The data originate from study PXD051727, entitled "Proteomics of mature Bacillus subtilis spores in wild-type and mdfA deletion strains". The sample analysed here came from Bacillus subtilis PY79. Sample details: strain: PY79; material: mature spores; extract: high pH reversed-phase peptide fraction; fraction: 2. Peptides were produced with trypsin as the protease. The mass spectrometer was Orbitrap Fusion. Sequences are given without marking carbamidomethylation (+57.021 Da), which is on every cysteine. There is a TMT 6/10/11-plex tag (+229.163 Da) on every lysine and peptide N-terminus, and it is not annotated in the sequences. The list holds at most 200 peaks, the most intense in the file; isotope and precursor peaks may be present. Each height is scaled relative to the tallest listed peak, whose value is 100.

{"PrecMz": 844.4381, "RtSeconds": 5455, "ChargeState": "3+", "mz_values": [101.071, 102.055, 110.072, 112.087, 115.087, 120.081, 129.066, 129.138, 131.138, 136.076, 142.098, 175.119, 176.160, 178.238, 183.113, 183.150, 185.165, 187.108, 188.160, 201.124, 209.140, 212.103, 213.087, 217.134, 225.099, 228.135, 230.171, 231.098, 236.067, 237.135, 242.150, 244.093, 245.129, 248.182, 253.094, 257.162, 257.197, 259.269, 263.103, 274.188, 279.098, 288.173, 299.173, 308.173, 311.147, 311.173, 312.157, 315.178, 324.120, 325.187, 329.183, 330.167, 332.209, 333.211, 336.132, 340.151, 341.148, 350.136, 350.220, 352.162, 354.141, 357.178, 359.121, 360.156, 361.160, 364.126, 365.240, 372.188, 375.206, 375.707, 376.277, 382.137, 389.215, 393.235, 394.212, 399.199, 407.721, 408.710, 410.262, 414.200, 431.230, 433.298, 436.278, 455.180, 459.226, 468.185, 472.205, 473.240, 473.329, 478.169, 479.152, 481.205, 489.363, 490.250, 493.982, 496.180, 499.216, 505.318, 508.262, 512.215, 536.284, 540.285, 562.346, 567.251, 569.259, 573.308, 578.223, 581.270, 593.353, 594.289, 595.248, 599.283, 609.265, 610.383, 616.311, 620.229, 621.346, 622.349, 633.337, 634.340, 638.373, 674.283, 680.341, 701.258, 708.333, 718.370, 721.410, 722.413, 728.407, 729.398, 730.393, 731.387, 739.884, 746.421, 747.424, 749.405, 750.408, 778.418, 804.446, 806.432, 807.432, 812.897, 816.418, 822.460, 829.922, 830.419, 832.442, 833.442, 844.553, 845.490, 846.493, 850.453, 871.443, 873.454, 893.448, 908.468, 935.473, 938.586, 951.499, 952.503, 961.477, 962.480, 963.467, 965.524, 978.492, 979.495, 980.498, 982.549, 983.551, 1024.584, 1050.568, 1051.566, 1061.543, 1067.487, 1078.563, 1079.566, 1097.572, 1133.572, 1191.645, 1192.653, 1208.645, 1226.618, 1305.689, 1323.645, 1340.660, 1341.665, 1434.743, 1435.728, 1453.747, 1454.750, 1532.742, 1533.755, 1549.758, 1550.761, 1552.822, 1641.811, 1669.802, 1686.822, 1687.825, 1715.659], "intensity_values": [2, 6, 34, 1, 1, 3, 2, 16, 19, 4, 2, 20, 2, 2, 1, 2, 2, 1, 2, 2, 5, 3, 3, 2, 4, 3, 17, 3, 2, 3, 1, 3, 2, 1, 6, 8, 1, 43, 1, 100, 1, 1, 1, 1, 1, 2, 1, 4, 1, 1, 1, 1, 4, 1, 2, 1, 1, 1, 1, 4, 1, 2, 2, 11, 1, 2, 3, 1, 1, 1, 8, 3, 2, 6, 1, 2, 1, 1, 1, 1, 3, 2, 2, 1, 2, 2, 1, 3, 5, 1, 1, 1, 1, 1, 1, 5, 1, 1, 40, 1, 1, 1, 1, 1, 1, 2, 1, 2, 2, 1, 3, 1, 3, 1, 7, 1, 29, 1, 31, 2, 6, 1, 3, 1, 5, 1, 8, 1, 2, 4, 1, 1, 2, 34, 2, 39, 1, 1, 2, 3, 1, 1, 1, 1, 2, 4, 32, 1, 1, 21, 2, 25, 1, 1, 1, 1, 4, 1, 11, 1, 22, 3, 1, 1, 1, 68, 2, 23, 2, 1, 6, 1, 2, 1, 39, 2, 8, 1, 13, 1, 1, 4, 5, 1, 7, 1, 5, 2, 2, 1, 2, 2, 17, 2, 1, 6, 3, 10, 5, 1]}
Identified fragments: y2 = 274.188, b6 = 979.495, b2 = 508.262, b4 = 749.405, b7 = 1078.563, imm(H) = 110.072, y6 = 746.421, b5-H2O = 832.442, y5 = 633.337, b3 = 621.346, b5 = 850.453, y8 = 982.549, b6-H2O = 961.477, y1 = 175.119, tag reporter = 131.138, tag ion = 230.171, b11 = 1549.758, tag reporter = 129.138, b8 = 1191.645, a6 = 951.499, int(PFD) = 360.156, b12 = 1686.822, y9 = 1097.572, y2-NH3 = 257.162, a4 = 721.410, y5-NH3 = 616.311, y11 = 1340.660, a7 = 1050.568, int(DH) = 253.094, imm(E) = 102.055, b1 = 393.235, int(NEDH) = 496.180, int(HV-CO) = 209.140, b12 13C = 1687.825, b10 = 1434.743, b9 = 1305.689, int(DHV) = 352.162, int(DH-CO) = 225.099, imm(Y) = 136.076, y10 = 1226.618, y6-NH3 = 729.398, int(HV) = 237.135, a1 = 365.240, int(LPFD) = 473.240, b12-NH3 = 1669.802, int(EDH) = 382.137, int(NE) = 244.093, int(LN) = 228.135, int(TE) = 231.098, imm(F) = 120.081, int(TE-H2O) = 213.087, b6-H2O 13C = 962.480, int(PFDV) = 459.226, b6 13C = 980.498, y12 = 1453.747, y8 13C = 983.551, b11-NH3 = 1532.742, b11 13C = 1550.761, int(NED) = 359.121, int(EDH-H2O) = 364.126, int(PF-CO) = 217.134, a3 = 593.353, y3 = 389.215, y12-H2O = 1435.728, b11-NH3 13C = 1533.755, imm(Q) = 101.071, b7 13C = 1079.566, y5 13C = 634.340, y6-H2O = 728.407, y6 13C = 747.424, int(DLQ) = 357.178, b7-NH3 = 1061.543, int(PF) = 245.129, int(HVL) = 350.220, b4 13C = 750.408, b5-H2O 13C = 833.442, int(EDHV) = 481.205, int(LQ) = 242.150, y3-NH3 = 372.188, int(LNED) = 472.205, y13 = 1552.822, int(TEV) = 330.167, y8-NH3 = 965.524, a5 = 822.460, int(TEV-H2O) = 312.157, b2-H2O = 490.250, b13++ = 893.448, y11-NH3 = 1323.645, b8 13C = 1192.653, y4 = 536.284, imm(R-NH3) = 112.087, int(FD) = 263.103, b3 13C = 622.349, y11 13C = 1341.665, y12 13C = 1454.750, y9-H2O++ = 540.285, y12-H2O++ = 718.370, a6 13C = 952.503, a7 13C = 1051.566, a4 13C = 722.413, int(PFD) 13C = 361.160
Sequences that fit:
#1 YDLQTEVLNEDHVLPFDVR [0.99]
PTMs: only the fixed ones; Elemental formula: C111[13C]4H176N27[15N]O36; Precursor error: +0.7 ppm; Explained intensity: 79%; Protein's organism: Bacillus subtilis; Neutral mass: 2530.292 Da